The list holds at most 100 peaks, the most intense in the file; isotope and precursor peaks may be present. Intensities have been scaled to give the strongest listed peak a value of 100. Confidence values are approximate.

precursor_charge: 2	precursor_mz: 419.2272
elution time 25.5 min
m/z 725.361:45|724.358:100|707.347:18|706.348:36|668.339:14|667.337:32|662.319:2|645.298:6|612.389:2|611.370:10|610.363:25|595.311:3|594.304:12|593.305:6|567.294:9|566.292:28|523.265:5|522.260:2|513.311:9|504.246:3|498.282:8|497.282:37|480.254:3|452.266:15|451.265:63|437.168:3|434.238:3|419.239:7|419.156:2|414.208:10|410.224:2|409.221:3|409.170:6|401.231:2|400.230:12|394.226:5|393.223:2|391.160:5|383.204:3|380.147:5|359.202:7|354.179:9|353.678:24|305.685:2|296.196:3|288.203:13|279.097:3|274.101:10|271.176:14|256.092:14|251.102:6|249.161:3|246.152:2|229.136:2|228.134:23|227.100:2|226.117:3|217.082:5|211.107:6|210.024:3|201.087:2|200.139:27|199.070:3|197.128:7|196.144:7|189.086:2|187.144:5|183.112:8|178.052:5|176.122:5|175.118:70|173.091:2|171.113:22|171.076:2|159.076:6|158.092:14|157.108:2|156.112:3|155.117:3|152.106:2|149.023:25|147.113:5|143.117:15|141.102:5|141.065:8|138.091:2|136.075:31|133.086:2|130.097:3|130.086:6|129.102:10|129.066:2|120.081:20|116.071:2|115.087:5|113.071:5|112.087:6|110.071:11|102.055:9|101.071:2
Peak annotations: 112.087 = R-NH3 immonium; 136.075 = Y immonium; 141.065 = internal-GT-H2O; 143.117 = a2; 157.108 = y1-H2O; 158.092 = y1-NH3; 159.076 = internal-GT; 171.113 = b2; 175.118 = y1; 176.122 = y1 isotope; 189.086 = internal-TD-CO; 199.070 = internal-TD-H2O; 217.082 = internal-TD; 251.102 = internal-DY-CO; 256.092 = internal-GTD-H2O; 271.176 = y2-NH3; 274.101 = internal-GTD; 279.097 = internal-DY; 288.203 = y2; 353.678 = y6-H2O++; 354.179 = y6-H2O++ isotope; 380.147 = internal-TDY; 434.238 = y3-NH3; 437.168 = internal-GTDY; 451.265 = y3; 452.266 = y3 isotope; 566.292 = y4; 567.294 = y4 isotope; 667.337 = y5; 668.339 = y5 isotope; 706.348 = y6-H2O; 707.347 = y6-H2O isotope; 724.358 = y6; 725.361 = y6 isotope
Peptide: LGTDYIR - high
Mods: none | Chemical formula: C37H60N10O12 | Calculated mass: 836.4392 Da | Precursor mass error: +0.8 ppm | Share of listed intensity explained: 60% | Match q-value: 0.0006 | Protein: Gamma-tubulin complex component 4 (TUBGCP4, Q9UGJ1) | Position in protein: 48-54 | Species: Homo sapiens | Residues the ladder does not order: none

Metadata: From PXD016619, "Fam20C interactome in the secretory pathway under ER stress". This one is from Homo sapiens. Sample details: strain: HepG2; material: cells; genotype: FLAG-tagged Fam20C overexpression; extract: anti-FLAG immunoprecipitation, in-gel digest. Proteins were subjected to digestion with trypsin. The spectra come from Q Exactive, and fragmentation was by HCD.